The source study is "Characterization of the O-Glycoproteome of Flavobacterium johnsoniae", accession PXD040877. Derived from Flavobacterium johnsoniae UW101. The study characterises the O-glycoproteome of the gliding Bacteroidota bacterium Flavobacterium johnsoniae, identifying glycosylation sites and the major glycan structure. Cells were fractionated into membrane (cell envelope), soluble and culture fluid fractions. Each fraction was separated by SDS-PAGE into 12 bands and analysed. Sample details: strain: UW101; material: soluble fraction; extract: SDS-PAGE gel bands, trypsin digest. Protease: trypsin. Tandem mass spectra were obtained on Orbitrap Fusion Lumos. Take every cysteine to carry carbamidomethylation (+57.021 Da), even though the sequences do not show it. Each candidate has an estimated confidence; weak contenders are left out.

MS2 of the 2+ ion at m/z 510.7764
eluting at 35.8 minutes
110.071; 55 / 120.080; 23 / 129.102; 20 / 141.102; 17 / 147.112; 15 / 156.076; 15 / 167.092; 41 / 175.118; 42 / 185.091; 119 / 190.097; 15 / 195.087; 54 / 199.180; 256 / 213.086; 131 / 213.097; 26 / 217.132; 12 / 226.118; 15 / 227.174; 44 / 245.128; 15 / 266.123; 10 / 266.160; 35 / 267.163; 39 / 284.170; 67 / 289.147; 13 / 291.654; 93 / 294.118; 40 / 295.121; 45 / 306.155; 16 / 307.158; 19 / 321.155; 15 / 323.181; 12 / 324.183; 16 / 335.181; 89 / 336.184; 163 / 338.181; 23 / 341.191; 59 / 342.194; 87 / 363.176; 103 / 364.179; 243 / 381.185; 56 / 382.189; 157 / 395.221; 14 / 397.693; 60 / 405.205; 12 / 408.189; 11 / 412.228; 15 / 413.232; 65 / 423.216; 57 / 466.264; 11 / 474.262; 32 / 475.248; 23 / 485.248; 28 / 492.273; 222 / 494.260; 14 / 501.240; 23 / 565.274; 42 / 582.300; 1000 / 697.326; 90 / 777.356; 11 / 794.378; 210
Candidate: LIPDPFYR, 0.99
Mods: none
Elemental formula: C50H73N11O12
Monoisotopic mass: 1019.5440 Da
Precursor mass error: -5.6 ppm
Bond coverage: 6 of 7
Precursor neutral mass: 1019.538 Da
Stretches of unproven order: none
Assigned peaks:
- imm(F), 120.080
- y1, 175.118
- int(PD-CO), 185.091
- a2, 199.180
- int(PD), 213.086
- int(PF-CO), 217.132
- b2, 227.174
- int(PF), 245.128
- y4++, 291.654
- y2-NH3, 321.155
- y2, 338.181
- y6++, 397.693
- int(PFY), 408.189
- y3, 485.248
- y4-NH3, 565.274
- y4, 582.300
- y5, 697.326
- y6-NH3, 777.356
- y6, 794.378